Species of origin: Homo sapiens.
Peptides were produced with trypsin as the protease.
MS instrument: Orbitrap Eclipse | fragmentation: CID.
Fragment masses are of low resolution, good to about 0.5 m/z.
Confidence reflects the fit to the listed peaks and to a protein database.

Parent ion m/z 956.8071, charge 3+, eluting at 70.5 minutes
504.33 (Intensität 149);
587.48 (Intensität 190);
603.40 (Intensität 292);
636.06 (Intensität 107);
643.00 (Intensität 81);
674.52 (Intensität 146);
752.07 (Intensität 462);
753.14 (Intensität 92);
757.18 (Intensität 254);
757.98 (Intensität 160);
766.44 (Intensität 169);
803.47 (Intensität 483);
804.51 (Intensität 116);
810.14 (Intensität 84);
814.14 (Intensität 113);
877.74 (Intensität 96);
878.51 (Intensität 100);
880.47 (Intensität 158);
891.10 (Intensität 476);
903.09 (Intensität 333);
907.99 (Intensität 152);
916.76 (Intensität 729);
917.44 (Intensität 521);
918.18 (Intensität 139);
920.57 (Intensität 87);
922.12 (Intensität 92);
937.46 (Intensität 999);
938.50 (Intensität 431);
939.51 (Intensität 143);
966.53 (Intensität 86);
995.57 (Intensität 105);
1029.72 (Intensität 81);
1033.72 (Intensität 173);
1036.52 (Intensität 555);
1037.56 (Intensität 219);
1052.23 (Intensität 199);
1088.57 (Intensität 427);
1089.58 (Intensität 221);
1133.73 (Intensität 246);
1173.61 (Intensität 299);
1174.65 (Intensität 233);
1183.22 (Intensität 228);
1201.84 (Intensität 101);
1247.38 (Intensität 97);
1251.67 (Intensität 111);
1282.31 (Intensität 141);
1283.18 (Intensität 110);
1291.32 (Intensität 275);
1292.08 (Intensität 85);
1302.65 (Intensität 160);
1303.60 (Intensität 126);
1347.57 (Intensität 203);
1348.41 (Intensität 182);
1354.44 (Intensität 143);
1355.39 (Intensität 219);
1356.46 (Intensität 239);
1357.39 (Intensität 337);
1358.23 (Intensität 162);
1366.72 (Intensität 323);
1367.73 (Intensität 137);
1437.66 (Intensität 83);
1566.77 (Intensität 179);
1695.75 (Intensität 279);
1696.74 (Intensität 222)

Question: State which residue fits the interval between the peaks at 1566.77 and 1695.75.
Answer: They sit 128.98 apart, and that matches glutamate (E) (residue mass 129.04).

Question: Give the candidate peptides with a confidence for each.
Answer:
1. [TMTpro]-AVQAELGDYDAEEHVGNYVSELR | high

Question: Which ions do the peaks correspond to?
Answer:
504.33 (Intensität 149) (y4);
587.48 (Intensität 190) (y10++);
603.40 (Intensität 292) (y5 or b3);
636.06 (Intensität 107) (?);
643.00 (Intensität 81) (y11-H2O++);
674.52 (Intensität 146) (b4);
752.07 (Intensität 462) (y13++);
753.14 (Intensität 92) (?);
757.18 (Intensität 254) (?);
757.98 (Intensität 160) (?);
766.44 (Intensität 169) (y6);
803.47 (Intensität 483) (b5);
804.51 (Intensität 116) (b5 M+1);
810.14 (Intensität 84) (?);
814.14 (Intensität 113) (?);
877.74 (Intensität 96) (?);
878.51 (Intensität 100) (?);
880.47 (Intensität 158) (y7);
891.10 (Intensität 476) (y15++);
903.09 (Intensität 333) (?);
907.99 (Intensität 152) (b14-H2O++);
916.76 (Intensität 729) (b14++);
917.44 (Intensität 521) (?);
918.18 (Intensität 139) (?);
920.57 (Intensität 87) (?);
922.12 (Intensität 92) (?);
937.46 (Intensität 999) (y8);
938.50 (Intensität 431) (y8 M+1);
939.51 (Intensität 143) (?);
966.53 (Intensität 86) (b15++);
995.57 (Intensität 105) (?);
1029.72 (Intensität 81) (?);
1033.72 (Intensität 173) (y18++);
1036.52 (Intensität 555) (y9);
1037.56 (Intensität 219) (y9 M+1);
1052.23 (Intensität 199) (b17++);
1088.57 (Intensität 427) (b8);
1089.58 (Intensität 221) (b8 M+1);
1133.73 (Intensität 246) (b18++ or y20++);
1173.61 (Intensität 299) (y10);
1174.65 (Intensität 233) (y10 M+1);
1183.22 (Intensität 228) (b19++);
1201.84 (Intensität 101) (?);
1247.38 (Intensität 97) (y22++);
1251.67 (Intensität 111) (b9);
1282.31 (Intensität 141) (b21-H2O++);
1283.18 (Intensität 110) (?);
1291.32 (Intensität 275) (b21++);
1292.08 (Intensität 85) (?);
1302.65 (Intensität 160) (y11);
1303.60 (Intensität 126) (y11 M+1);
1347.57 (Intensität 203) (b22++);
1348.41 (Intensität 182) (?);
1354.44 (Intensität 143) (?);
1355.39 (Intensität 219) (?);
1356.46 (Intensität 239) (?);
1357.39 (Intensität 337) (?);
1358.23 (Intensität 162) (?);
1366.72 (Intensität 323) (b10);
1367.73 (Intensität 137) (b10 M+1);
1437.66 (Intensität 83) (b11);
1566.77 (Intensität 179) (b12);
1695.75 (Intensität 279) (b13);
1696.74 (Intensität 222) (b13 M+1)

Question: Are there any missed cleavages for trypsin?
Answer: Missed sites: 0.

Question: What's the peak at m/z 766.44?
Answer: At m/z 766.44 the ion is y6, which denotes the last 6 residues (YVSELR), charge 1+.

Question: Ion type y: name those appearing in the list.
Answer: y4, y6, y7, y8, y9, y10, y11, y13, y15, y18 and y22.

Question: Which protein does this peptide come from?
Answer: Band 4.1-like protein 1 (EPB41L1, Q9H4G0), residues 219 to 241.